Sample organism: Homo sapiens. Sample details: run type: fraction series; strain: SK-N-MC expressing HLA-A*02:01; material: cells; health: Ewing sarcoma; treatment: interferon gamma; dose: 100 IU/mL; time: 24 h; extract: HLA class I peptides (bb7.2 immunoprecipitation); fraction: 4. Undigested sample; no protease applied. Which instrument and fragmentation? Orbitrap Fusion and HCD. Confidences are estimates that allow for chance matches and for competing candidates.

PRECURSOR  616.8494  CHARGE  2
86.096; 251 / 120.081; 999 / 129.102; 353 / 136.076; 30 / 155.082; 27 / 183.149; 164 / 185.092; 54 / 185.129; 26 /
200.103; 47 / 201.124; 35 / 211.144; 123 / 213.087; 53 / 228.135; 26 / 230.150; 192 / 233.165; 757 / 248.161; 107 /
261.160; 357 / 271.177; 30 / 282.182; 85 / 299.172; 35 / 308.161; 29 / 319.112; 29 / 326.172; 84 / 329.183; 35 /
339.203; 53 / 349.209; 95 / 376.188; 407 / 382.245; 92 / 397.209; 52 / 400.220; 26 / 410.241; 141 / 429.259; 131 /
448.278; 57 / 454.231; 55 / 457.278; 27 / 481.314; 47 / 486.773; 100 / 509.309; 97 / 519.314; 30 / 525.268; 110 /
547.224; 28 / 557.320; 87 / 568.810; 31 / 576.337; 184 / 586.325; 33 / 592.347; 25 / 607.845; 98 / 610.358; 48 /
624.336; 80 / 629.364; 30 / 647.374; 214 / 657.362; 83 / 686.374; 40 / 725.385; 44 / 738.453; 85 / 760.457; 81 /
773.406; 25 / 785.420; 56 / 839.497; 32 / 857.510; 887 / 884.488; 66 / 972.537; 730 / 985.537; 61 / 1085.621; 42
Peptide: FLDPLAGAVTKT [very high, 99%]
Mods: none
Precursor mass error: +2.4 ppm
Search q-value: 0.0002
Annotated peaks: 86.096 = Imm-L/I, 120.081 = Imm-F, 183.149 = internal-PL-CO, 185.092 = internal-DP-CO, 185.129 = internal-LA, 200.103 = internal-AGA, 201.124 = internal-VT, 211.144 = internal-PL, 213.087 = internal-DP, 228.135 = internal-GAV, 230.150 = y2-H2O, 233.165 = a2, 248.161 = y2, 261.160 = b2, 282.182 = internal-PLA, 299.172 = internal-AGAV, 326.172 = internal-LDP, 329.183 = internal-GAVT, 339.203 = internal-PLAG, 349.209 = y3, 376.188 = b3, 397.209 = internal-DPLA, 410.241 = internal-PLAGA, 429.259 = y9^2+, 448.278 = y4, 486.773 = y10^2+, 509.309 = internal-PLAGAV, 519.314 = y5, 557.320 = b11^2+, 576.337 = y6, 586.325 = b5, 607.845 = precursor-H2O^2+, 629.364 = y7-H2O, 647.374 = y7, 657.362 = b6, 760.457 = y8, 785.420 = b8, 839.497 = y9-H2O, 857.510 = y9, 884.488 = b9, 972.537 = y10, 985.537 = b10, 1085.621 = y11